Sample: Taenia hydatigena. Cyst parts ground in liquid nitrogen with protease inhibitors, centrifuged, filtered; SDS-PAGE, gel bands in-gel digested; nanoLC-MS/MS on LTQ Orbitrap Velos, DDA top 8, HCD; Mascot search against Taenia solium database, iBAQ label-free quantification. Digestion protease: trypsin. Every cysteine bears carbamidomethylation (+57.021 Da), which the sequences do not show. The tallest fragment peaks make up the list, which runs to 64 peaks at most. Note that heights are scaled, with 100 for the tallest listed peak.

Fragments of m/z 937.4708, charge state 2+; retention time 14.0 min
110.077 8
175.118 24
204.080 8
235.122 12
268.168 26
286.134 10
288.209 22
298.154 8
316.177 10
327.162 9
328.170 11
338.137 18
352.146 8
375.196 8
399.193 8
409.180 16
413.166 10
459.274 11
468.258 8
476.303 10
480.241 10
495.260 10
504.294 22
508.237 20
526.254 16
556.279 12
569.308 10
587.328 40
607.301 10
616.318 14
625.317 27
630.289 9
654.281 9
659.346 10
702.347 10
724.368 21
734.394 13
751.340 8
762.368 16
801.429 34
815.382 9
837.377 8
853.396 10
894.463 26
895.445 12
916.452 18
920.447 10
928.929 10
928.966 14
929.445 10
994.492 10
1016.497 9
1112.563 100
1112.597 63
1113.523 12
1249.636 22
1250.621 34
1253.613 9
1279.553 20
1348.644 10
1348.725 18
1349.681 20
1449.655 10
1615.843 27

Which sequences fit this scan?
{"EEPAVVHPVDVDQNAVR": 0.99}

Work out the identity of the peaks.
{"1112.563": "y10", "587.328": "y5", "801.429": "y7", "625.317": "b6", "1615.843": "y15", "268.168": "int(PAV)", "175.118": "y1", "504.294": "int(PAVVH)", "1249.636": "y11", "508.237": "b5-18", "916.452": "y8", "338.137": "b3-18", "526.254": "b5", "762.368": "b7", "409.180": "b4-18", "616.318": "y11-18^2", "928.966": "precursor-17^2", "459.274": "y4", "702.347": "y6", "607.301": "b6-18"}

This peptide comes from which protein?
Filamin-A (TcWFU_001143, A0ABR4QJZ7, Taenia crassiceps), residues 2256 to 2272 (shared; other genes: 1).

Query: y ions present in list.
y1, y4, y5, y6, y7, y8, y10, y11 and y15.